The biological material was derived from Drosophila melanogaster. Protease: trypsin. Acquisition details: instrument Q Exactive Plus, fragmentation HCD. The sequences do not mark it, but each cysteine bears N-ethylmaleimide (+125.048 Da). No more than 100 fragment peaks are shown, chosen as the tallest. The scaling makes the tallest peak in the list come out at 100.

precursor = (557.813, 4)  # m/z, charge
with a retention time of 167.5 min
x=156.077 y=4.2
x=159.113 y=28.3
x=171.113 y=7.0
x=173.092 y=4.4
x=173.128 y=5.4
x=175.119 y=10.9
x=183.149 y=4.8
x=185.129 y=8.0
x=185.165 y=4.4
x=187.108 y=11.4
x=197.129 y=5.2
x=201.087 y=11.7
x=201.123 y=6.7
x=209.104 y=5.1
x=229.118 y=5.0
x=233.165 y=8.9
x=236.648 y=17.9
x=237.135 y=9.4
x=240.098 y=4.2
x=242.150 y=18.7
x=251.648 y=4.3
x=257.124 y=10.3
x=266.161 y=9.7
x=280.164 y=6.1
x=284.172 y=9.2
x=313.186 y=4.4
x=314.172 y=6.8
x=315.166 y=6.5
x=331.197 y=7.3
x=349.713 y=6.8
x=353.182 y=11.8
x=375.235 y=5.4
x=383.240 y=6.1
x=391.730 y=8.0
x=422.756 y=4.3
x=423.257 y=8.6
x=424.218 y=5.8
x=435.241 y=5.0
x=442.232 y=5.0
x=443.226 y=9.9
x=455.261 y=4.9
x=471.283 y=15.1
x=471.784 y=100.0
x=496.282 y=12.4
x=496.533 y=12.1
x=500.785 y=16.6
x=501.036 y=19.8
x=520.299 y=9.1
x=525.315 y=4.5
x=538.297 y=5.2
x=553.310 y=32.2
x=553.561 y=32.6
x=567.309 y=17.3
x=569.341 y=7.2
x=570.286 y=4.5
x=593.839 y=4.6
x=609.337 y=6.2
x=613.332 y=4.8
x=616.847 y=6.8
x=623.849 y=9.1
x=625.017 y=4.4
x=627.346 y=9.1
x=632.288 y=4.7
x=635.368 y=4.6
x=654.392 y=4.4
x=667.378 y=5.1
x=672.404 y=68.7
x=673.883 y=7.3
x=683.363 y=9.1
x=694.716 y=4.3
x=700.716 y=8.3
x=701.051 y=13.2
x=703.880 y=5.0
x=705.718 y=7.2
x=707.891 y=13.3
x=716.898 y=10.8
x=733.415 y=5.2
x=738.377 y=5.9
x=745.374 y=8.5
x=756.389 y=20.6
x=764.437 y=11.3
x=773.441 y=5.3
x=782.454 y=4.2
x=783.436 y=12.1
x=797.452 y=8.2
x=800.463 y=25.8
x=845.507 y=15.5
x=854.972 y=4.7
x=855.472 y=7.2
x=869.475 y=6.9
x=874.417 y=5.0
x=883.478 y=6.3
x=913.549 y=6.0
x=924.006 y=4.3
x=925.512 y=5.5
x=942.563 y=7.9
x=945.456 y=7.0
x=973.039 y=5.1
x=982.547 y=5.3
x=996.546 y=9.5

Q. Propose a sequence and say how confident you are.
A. LDLRDLAQAHLVSLYHVHK
P(correct): 99%

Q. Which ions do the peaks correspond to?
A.
553.561: p-NH3++++
553.310: p-H2O++++
501.036: y17++++ 13C
567.309: b10++
500.785: y17++++
707.891: b13-H2O++
764.437: b14-H2O++
716.898: b13++
266.161: y2-H2O
996.546: b9
284.172: y2
623.849: b11++
683.363: y5
520.299: y4
797.452: b7
705.718: y18+++
855.472: b15++ 13C
616.847: y10++
201.123: a2
883.478: y7
383.240: y3
925.512: b8
982.547: y8
773.441: b14++
667.378: y17+++
973.039: b17++
229.118: b2
613.332: b5
854.972: b15++
313.186: internal LAQ
694.716: b18+++
Likely co-fragmented peptide: SVQQLAELQLSPSLR [z=3] - y1 175.119, b2 187.108, b3 315.166, y3 375.235, b4 443.226, b6 627.346, y6 672.404, b7 756.389, y7 800.463, b8 869.475, y8 913.549